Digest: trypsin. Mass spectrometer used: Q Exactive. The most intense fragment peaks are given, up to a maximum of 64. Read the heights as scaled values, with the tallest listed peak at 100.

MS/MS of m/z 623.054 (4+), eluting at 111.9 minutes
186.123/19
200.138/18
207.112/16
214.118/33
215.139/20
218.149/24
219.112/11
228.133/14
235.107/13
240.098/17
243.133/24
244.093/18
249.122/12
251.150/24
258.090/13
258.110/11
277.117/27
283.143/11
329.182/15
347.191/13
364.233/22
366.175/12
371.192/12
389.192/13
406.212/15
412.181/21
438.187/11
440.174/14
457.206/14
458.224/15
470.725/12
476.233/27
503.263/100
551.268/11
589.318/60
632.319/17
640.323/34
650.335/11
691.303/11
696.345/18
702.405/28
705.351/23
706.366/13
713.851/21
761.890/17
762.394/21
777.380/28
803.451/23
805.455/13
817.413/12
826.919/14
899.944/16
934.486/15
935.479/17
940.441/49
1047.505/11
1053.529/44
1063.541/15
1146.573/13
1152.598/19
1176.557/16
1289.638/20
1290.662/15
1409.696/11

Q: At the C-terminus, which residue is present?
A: K = lysine.

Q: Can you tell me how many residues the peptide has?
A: 21 amino acid residues.

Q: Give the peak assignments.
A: 244.093 = b3, 371.192 = internal IEQ, 389.192 = y6++, 406.212 = y3, 438.187 = internal YHH, 440.174 = b5-NH3, 457.206 = b5, 470.725 = y7++, 503.263 = y4, 551.268 = internal IYHH, 632.319 = y10-NH3++, 640.323 = y5, 691.303 = b7, 696.345 = y11-H2O++, 705.351 = y11++, 761.890 = y12++, 762.394 = y12++ isotope, 777.380 = y6, 817.413 = y13-H2O++, 899.944 = y14++, 935.479 = y15++, 940.441 = y7, 1053.529 = y8, 1152.598 = y9, 1409.696 = y11

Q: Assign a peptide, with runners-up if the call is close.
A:
- GGENVYAFEIEQVIYHHPC[Carbamidomethyl]VK [confident]
Apparently also in the isolation window: VNILHLDEETLLEEAK/3 at m/z 622.67, with 214.118 = b2, 218.149 = y2, 347.191 = y3, 476.233 = y4, 589.318 = y5, 702.405 = y6, 803.451 = y7, 805.455 = b7, 1063.541 = b9, 1176.557 = y10, 1289.638 = y11